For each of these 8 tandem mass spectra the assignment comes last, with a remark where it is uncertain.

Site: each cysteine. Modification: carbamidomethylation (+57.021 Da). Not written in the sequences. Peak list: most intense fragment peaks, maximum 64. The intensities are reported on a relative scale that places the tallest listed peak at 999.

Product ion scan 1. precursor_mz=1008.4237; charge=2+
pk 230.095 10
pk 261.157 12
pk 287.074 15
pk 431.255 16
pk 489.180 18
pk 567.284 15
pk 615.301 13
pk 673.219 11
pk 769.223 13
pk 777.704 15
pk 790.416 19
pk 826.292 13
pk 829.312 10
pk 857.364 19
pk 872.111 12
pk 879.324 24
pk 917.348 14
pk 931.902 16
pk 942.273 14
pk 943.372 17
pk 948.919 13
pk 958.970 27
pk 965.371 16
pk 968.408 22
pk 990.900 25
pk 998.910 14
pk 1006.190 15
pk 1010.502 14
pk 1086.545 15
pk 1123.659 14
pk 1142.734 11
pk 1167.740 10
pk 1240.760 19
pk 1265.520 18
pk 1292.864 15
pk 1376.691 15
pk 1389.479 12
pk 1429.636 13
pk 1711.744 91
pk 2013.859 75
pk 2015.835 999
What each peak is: 261.16 y2, 431.26 y4, 790.42 y7, 1711.74 y16, 489.18 b5, 879.32 b9, 673.22 b7-H2O, 2015.84 precursor
Proposed peptides:
1) CGSPSDSSTSEMMEVAVNK 0.90
PTMs: only the fixed ones | Protein: RAC-beta serine/threonine-protein kinase (Akt2, Q60823) | Species: Mus musculus

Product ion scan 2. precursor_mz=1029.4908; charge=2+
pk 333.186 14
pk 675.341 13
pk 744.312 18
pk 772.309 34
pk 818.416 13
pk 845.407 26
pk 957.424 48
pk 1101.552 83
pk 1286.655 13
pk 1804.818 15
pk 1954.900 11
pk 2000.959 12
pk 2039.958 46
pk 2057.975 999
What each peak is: 333.19 y3, 675.34 y6, 1101.55 y10, 1286.66 y12, 845.41 y15 2+, 1804.82 y16, 2000.96 y18, 772.31 b7, 957.42 b9, 744.31 a7, 2057.98 precursor
Proposed peptides:
1) GPVDCGWGKPISENLDSAR 0.90
PTMs: only the fixed ones | Protein: Sperm acrosome membrane-associated protein 1 (Spaca1, Q9DA48) | Species: Mus musculus

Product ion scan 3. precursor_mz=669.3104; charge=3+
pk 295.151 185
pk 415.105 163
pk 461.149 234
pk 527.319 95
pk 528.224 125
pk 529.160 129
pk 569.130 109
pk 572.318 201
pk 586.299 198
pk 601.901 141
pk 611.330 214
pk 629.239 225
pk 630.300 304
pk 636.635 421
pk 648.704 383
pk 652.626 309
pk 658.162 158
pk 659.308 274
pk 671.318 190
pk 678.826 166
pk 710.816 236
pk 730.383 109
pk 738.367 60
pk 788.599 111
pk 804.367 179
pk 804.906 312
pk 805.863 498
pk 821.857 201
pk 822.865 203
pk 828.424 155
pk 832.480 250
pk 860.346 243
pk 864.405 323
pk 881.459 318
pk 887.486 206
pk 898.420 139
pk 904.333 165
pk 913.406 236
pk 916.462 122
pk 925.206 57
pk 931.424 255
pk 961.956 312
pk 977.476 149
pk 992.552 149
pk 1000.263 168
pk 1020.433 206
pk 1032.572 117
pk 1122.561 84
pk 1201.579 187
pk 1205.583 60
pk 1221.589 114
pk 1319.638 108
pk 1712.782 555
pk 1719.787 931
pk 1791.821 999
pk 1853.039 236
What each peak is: 710.82 y11 2+, 1719.79 y13, 586.30 b5, 1712.78 b14, 1319.64 b11-NH3
Proposed peptides:
1) SQAWLTHFLDHFNDM[Oxidation]K 0.60

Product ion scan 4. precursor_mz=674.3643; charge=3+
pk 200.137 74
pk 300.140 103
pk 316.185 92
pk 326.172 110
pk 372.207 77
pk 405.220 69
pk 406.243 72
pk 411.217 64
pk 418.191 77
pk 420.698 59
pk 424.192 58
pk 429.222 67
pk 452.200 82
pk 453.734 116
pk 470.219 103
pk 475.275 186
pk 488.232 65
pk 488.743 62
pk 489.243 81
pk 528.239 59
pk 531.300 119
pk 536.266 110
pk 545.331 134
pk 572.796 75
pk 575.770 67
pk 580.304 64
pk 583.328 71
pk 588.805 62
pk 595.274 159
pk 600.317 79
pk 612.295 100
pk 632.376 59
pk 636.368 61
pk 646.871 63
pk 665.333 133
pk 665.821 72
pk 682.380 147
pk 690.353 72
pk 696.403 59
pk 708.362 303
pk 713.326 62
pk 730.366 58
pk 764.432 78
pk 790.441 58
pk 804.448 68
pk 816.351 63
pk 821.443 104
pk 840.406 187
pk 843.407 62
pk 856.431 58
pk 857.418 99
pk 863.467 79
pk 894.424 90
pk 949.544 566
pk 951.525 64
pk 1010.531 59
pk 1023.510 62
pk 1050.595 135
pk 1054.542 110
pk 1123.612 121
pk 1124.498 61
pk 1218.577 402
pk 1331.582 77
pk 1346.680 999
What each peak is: 545.33 y5, 682.38 y6, 949.54 y9, 475.28 y9 2+, 1050.60 y10, 646.87 y12 2+, 696.40 y13 2+, 790.44 y15 2+, 612.30 b6-H2O, 840.41 b8-H2O, 1054.54 b10-H2O, 730.37 b14-NH3 2+
Proposed peptides:
1) QEALTSVELTPGLHLGDIK 0.90
PTMs: none | Protein: SPATA31 subfamily H member 1 (Spata31h1, A0A1W2P6U8) | Species: Mus musculus

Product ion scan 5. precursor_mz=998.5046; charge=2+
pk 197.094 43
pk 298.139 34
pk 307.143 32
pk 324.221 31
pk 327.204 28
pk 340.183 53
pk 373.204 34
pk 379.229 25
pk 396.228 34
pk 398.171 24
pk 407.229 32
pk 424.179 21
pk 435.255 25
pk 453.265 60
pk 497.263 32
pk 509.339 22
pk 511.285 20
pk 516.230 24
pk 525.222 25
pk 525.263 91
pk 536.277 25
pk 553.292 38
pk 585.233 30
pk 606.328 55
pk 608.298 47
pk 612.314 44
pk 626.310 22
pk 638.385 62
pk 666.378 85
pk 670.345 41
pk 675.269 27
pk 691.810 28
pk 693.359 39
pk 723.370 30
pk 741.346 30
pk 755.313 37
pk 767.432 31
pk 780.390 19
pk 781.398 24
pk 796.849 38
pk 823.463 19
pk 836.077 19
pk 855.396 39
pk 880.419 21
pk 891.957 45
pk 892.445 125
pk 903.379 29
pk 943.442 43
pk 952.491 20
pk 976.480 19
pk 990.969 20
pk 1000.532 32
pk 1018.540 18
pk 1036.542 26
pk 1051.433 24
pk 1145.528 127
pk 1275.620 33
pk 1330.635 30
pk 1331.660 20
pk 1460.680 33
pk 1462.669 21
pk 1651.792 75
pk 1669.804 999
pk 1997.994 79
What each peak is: 606.33 y5, 693.36 y6, 780.39 y7, 943.44 y8, 1145.53 y10, 1330.64 y12, 1669.80 y15, 891.96 y16 2+, 327.20 b3, 666.38 b6, 1651.79 b15, 197.09 b2-NH3, 407.23 b4-NH3, 1036.54 b10-NH3, 638.39 a6
Proposed peptides:
1) VNIPLEGQTTYSSNFTPK 0.99
PTMs: none | Protein: Predicted gene 15229 (Gm15229, A0ABJ3HNY8) | Species: Mus musculus

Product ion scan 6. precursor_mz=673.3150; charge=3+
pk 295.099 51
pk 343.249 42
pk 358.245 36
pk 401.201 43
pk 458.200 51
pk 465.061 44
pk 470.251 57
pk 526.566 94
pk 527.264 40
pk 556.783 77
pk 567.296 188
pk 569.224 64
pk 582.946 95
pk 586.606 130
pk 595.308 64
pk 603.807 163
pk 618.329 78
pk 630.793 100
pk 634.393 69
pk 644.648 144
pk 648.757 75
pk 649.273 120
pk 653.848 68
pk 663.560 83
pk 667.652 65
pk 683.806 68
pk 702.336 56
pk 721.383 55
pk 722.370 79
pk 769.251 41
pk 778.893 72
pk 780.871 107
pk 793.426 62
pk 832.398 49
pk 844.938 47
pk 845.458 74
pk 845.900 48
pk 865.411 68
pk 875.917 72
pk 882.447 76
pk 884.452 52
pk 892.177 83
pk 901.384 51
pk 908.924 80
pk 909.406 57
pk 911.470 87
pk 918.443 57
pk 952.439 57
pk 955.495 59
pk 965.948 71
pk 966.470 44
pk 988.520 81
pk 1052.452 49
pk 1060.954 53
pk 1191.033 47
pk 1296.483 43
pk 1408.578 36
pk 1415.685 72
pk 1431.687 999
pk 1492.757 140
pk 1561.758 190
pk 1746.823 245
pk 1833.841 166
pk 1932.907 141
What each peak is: 470.25 y4, 567.30 y5, 1431.69 y11, 780.87 y12 2+, 1746.82 y13, 1833.84 y14, 965.95 y15 2+, 458.20 b4, 865.41 y13-NH3 2+, 908.92 y14-NH3 2+, 569.22 b5-H2O, 702.34 int PFRDW
Proposed peptides:
1) SPSWEPFRDWYPAHSR 0.90
PTMs: none | Protein: Heat shock protein beta-1 (Hspb1, P14602) | Species: Mus musculus

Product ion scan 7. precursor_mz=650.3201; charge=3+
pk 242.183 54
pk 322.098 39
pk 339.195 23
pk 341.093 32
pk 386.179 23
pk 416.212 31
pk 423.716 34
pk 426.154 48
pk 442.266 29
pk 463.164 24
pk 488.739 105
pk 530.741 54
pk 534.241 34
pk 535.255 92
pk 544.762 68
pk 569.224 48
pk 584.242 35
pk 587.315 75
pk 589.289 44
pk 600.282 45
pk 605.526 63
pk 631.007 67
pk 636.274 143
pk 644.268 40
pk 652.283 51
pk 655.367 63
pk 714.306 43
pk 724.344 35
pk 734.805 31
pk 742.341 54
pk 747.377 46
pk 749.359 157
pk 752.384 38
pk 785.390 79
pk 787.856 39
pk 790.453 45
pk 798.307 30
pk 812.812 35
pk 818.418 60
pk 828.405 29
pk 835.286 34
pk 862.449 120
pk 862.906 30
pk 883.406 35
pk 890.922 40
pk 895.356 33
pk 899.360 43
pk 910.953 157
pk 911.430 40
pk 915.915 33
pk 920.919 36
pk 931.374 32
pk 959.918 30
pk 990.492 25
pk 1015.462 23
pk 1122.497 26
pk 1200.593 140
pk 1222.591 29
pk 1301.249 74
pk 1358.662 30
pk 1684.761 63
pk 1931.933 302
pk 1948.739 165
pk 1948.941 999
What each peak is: 636.27 y5, 749.36 y6, 862.45 y7, 990.49 y8, 1358.66 y12, 785.39 b7, 1200.59 b11, 535.26 b10-H2O 2+, 1948.94 precursor
Proposed peptides:
1) KGYELHGSSQLICQSNK 0.90
PTMs: only the fixed ones | Protein: Sushi-repeat-containing protein SRPX (Srpx, Q9R0M3) | Species: Mus musculus

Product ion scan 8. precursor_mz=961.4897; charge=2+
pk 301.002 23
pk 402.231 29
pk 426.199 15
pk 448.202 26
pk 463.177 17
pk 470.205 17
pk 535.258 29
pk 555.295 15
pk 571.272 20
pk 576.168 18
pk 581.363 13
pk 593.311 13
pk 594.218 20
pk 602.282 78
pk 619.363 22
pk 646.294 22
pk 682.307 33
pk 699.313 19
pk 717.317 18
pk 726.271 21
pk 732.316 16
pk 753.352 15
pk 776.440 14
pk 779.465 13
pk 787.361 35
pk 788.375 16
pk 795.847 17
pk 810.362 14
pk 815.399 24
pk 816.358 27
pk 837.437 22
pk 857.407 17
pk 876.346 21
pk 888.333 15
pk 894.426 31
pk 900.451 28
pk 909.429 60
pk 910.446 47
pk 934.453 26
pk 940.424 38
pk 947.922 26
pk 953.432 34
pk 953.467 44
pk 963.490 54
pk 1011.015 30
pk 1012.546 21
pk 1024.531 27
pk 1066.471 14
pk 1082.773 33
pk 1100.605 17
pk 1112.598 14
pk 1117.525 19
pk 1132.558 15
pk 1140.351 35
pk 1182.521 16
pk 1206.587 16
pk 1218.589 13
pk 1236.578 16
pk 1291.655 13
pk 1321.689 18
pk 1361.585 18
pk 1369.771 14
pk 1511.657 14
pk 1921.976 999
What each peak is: 602.28 y6, 787.36 y8, 900.45 y9, 1112.60 y11, 535.26 b5, 682.31 b6, 810.36 b7, 909.43 b8, 699.31 y7-NH3
Proposed peptides:
1) KGSDFFQVLLANPEGSGR 0.90
PTMs: none | Protein: Transmembrane and coiled-coil domain-containing protein 2 (Tmco2, P0C1V4) | Species: Mus musculus

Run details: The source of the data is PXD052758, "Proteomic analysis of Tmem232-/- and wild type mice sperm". The specimen is from Mus musculus. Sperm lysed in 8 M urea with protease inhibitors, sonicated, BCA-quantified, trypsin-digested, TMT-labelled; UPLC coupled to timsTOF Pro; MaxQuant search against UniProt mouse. The digesting enzyme was trypsin. Data were collected on timsTOF Pro. These are deconvoluted peaks, so an ion of higher charge, the precursor included, can appear at its 1+ m/z.